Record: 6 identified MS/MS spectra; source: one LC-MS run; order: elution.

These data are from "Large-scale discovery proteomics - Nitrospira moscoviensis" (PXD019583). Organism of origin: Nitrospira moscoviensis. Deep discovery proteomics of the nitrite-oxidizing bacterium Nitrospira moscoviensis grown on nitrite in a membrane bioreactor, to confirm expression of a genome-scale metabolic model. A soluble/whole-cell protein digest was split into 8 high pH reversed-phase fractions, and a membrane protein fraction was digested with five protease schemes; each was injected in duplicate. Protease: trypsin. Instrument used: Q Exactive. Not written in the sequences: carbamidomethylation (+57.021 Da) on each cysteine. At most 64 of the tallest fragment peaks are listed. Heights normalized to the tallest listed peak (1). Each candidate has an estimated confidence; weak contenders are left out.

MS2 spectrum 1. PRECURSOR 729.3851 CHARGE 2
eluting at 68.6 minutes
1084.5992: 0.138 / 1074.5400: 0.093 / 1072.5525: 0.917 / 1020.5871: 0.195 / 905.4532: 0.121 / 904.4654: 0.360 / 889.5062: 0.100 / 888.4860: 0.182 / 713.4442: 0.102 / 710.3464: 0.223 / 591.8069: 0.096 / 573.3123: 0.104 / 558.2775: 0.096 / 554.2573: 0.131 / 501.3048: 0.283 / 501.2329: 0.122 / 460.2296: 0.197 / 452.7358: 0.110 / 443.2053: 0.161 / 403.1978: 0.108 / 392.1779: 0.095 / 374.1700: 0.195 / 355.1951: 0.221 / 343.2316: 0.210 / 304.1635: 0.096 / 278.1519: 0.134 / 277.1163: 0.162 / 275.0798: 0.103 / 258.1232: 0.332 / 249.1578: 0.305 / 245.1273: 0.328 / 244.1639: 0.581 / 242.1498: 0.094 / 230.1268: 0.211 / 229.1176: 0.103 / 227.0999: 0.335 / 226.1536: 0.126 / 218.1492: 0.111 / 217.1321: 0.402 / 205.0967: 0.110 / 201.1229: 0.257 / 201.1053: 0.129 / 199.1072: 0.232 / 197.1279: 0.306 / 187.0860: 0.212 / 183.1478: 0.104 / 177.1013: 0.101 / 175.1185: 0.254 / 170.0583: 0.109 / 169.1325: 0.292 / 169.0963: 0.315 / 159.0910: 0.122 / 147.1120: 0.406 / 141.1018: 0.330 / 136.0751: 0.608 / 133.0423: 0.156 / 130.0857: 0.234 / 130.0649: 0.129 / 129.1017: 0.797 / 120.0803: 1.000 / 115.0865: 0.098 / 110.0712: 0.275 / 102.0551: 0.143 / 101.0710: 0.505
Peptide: FPEPVIAM[Oxidation]AIEPK
Confidence in the match: 0.90
Peak identities: [(147.1120, "y1"), (244.1639, "y2"), (888.4860, "y8"), (1084.5992, "y10"), (245.1273, "b2"), (374.1700, "b3"), (129.1017, "y1-H2O"), (130.0857, "y1-NH3"), (226.1536, "y2-H2O"), (355.1951, "y3-H2O"), (217.1321, "a2"), (403.1978, "internal IAM[Oxidation]A"), (102.0551, "Imm-E"), (120.0803, "Imm-F")]

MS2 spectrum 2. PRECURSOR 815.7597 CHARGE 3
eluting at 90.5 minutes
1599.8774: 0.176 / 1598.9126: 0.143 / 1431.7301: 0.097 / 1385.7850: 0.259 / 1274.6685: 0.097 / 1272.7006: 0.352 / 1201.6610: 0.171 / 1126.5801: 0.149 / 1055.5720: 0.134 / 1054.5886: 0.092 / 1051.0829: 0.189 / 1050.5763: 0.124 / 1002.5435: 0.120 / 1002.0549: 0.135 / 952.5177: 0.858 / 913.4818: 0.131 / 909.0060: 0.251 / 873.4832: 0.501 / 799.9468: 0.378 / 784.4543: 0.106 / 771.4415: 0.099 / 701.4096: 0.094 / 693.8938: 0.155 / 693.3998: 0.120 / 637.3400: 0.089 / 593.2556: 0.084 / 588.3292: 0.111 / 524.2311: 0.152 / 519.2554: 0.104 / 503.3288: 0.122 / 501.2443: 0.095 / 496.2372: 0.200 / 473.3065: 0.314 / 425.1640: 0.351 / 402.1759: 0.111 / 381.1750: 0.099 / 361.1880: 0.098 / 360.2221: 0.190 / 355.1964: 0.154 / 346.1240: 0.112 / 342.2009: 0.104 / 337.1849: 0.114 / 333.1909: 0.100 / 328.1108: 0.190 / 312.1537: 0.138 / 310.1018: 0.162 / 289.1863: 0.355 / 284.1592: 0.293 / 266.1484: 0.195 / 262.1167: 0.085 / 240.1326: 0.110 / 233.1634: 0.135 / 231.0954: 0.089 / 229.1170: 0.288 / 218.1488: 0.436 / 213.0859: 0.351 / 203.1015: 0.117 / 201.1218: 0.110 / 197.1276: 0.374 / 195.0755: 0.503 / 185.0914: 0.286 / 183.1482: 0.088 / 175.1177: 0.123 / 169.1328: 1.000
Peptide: ETDPVSAFGGVIAFNRPVDLAAAK
Confidence in the match: 0.99
Peak identities: [(218.1488, "y2"), (289.1863, "y3"), (360.2221, "y4"), (473.3065, "y5"), (588.3292, "y6"), (784.4543, "y8"), (1054.5886, "y10"), (1201.6610, "y11"), (1272.7006, "y12"), (1385.7850, "y13"), (693.3998, "y13²⁺"), (771.4415, "y15²⁺"), (1598.9126, "y16"), (799.9468, "y16²⁺"), (873.4832, "y17²⁺"), (909.0060, "y18²⁺"), (952.5177, "y19²⁺"), (1002.0549, "y20²⁺"), (1050.5763, "y21²⁺"), (231.0954, "b2"), (346.1240, "b3"), (201.1218, "y2-NH3"), (213.0859, "b2-H2O"), (328.1108, "b3-H2O"), (425.1640, "b4-H2O"), (524.2311, "b5-H2O"), (203.1015, "a2"), (169.1328, "internal PV-CO"), (197.1276, "internal PV"), (229.1170, "internal DL"), (262.1167, "internal FN"), (266.1484, "internal PVS-H2O"), (284.1592, "internal PVS"), (312.1537, "internal DPV"), (355.1964, "internal PVSA"), (361.1880, "internal FGGV"), (1051.0829, "y21²⁺ 13C")]

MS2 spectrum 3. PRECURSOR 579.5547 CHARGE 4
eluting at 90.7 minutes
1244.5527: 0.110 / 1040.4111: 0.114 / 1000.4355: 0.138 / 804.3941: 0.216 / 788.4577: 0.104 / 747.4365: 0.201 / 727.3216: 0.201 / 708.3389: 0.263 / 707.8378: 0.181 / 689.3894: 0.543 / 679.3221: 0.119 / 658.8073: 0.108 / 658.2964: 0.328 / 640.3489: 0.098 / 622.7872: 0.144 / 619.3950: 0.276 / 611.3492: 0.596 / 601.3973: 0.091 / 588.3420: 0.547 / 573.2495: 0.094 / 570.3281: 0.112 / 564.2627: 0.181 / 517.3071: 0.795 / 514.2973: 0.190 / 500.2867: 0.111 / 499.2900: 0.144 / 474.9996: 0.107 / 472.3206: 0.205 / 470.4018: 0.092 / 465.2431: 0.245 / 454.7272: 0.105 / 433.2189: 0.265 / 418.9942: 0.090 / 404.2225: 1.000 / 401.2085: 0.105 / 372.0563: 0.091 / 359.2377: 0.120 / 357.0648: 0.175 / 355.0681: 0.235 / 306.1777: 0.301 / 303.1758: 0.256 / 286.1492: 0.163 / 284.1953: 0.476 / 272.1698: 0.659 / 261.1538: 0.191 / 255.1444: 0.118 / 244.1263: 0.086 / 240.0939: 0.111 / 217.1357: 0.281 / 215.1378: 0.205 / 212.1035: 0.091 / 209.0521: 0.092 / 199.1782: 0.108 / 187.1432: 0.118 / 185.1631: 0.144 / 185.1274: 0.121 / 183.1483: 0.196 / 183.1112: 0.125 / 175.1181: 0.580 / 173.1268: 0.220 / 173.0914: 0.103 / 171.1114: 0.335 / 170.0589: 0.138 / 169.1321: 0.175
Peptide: GILMDEFKHEDVLVTALTQR
Confidence in the match: 0.99
Peak identities: [(175.1181, "y1"), (303.1758, "y2"), (404.2225, "y3"), (517.3071, "y4"), (588.3420, "y5"), (689.3894, "y6"), (788.4577, "y7"), (171.1114, "b2"), (284.1953, "b3"), (658.2964, "b11²⁺"), (707.8378, "b12²⁺"), (286.1492, "y2-NH3"), (570.3281, "y5-H2O"), (708.3389, "b12²⁺ 13C")]

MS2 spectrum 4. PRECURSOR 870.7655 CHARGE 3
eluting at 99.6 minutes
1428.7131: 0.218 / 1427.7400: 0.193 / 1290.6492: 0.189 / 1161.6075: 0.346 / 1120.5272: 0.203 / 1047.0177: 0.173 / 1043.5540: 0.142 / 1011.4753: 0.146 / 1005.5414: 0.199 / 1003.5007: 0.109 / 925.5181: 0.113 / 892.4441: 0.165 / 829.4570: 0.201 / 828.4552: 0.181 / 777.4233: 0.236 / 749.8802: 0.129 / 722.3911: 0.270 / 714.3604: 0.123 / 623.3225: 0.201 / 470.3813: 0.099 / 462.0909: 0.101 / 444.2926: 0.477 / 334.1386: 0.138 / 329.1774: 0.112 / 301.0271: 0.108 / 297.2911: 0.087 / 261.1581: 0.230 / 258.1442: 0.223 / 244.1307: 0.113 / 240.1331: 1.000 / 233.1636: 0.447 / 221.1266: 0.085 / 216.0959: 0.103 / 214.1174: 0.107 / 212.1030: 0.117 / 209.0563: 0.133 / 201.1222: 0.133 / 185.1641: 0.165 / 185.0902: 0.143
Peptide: GTVIFADGSTYAHEGVLDFADVGLR
Confidence in the match: 0.99
Peak identities: [(444.2926, "y4"), (777.4233, "y7"), (892.4441, "y8"), (1005.5414, "y9"), (1161.6075, "y11"), (1290.6492, "y12"), (1427.7400, "y13"), (714.3604, "y13²⁺"), (749.8802, "y14²⁺"), (1011.4753, "y19²⁺"), (1047.0177, "y20²⁺"), (1120.5272, "y21²⁺"), (258.1442, "b3"), (240.1331, "b3-H2O"), (201.1222, "internal TV"), (233.1636, "internal IF-CO"), (261.1581, "internal IF"), (334.1386, "internal FAD")]

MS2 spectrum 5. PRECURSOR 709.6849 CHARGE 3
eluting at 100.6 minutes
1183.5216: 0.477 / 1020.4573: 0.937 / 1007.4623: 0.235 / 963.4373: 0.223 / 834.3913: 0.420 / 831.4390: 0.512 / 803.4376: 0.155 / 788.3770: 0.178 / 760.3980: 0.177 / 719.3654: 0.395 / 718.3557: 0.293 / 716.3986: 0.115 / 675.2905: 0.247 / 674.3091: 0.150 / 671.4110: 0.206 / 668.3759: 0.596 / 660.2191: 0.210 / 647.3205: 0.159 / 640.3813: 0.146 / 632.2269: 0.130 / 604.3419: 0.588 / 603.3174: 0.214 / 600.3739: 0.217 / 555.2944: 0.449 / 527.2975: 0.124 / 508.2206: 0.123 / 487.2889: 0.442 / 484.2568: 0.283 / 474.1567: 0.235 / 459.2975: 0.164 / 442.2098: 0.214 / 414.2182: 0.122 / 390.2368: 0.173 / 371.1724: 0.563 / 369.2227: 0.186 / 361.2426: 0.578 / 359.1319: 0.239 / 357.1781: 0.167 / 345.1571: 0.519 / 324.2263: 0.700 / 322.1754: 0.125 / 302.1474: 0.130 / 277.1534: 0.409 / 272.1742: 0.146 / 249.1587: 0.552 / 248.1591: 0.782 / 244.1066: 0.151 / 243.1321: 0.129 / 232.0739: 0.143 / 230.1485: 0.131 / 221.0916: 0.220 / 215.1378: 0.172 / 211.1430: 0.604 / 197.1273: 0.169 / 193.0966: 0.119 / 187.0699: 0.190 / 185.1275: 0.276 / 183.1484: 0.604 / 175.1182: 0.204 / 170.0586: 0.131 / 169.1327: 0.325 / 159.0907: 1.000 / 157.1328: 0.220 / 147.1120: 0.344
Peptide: LACPILYIYGEDDGWITK
Confidence in the match: 0.99
Peak identities: [(147.1120, "y1"), (248.1591, "y2"), (361.2426, "y3"), (604.3419, "y5"), (719.3654, "y6"), (834.3913, "y7"), (963.4373, "y8"), (1020.4573, "y9"), (1183.5216, "y10"), (185.1275, "b2"), (345.1571, "b3"), (442.2098, "b4"), (555.2944, "b5"), (668.3759, "b6"), (831.4390, "b7"), (230.1485, "y2-H2O"), (157.1328, "a2"), (414.2182, "a4"), (527.2975, "a5"), (640.3813, "a6"), (183.1484, "internal PI-CO"), (187.0699, "internal GE"), (193.0966, "internal YG-CO"), (197.1273, "internal IT-H2O"), (211.1430, "internal PI"), (215.1378, "internal IT"), (221.0916, "internal YG"), (232.0739, "internal AC"), (244.1066, "internal GW"), (249.1587, "internal LY-CO"), (277.1534, "internal LY"), (324.2263, "internal PIL"), (359.1319, "internal DGW"), (371.1724, "internal CPI"), (390.2368, "internal ILY"), (474.1567, "internal DDGW"), (484.2568, "internal CPIL"), (487.2889, "internal PILY"), (600.3739, "internal PILYI"), (159.0907, "Imm-W")]

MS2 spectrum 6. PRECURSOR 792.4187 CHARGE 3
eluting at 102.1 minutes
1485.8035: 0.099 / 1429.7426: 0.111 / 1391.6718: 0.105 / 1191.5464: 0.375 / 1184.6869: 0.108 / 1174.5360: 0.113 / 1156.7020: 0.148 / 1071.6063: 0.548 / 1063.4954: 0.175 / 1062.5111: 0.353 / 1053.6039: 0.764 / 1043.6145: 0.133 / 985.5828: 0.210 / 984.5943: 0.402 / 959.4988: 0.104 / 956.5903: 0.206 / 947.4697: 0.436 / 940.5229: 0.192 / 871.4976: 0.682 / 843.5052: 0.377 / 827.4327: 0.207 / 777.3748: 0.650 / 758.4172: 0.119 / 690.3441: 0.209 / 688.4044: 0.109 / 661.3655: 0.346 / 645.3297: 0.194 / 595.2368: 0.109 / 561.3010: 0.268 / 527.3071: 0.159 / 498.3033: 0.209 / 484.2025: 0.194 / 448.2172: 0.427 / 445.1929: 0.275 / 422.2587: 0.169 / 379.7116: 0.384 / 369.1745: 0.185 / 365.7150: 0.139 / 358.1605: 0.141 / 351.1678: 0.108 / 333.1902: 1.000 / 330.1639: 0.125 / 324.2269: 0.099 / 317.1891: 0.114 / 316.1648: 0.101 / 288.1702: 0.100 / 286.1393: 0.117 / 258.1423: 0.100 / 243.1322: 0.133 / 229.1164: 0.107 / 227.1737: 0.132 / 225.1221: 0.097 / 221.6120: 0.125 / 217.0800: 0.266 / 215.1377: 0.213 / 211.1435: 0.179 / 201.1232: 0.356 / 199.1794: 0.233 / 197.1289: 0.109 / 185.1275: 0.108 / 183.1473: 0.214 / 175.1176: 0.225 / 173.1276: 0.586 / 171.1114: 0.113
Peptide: LLDRYPILSIEDGLSELDWK
Confidence in the match: 0.99
Peak identities: [(333.1902, "y2"), (448.2172, "y3"), (561.3010, "y4"), (690.3441, "y5"), (777.3748, "y6"), (947.4697, "y8"), (1062.5111, "y9"), (1191.5464, "y10"), (1391.6718, "y12"), (227.1737, "b2"), (498.3033, "b4"), (661.3655, "b5"), (758.4172, "b6"), (379.7116, "b6²⁺"), (871.4976, "b7"), (984.5943, "b8"), (1071.6063, "b9"), (1184.6869, "b10"), (1485.8035, "b13"), (316.1648, "y2-NH3"), (1174.5360, "y10-NH3"), (1053.6039, "b9-H2O"), (527.3071, "b9-H2O²⁺"), (199.1794, "a2"), (843.5052, "a7"), (956.5903, "a8"), (1043.6145, "a9"), (1156.7020, "a10"), (171.1114, "internal GL"), (173.1276, "internal LS-CO"), (183.1473, "internal PI-CO"), (201.1232, "internal LS"), (211.1435, "internal PI"), (215.1377, "internal IE-CO"), (217.0800, "internal SE"), (225.1221, "internal IE-H2O"), (229.1164, "internal LD"), (243.1322, "internal IE"), (258.1423, "internal GLS"), (286.1393, "internal DGL"), (324.2269, "internal PIL"), (330.1639, "internal SIE"), (358.1605, "internal IED"), (445.1929, "internal SIED")]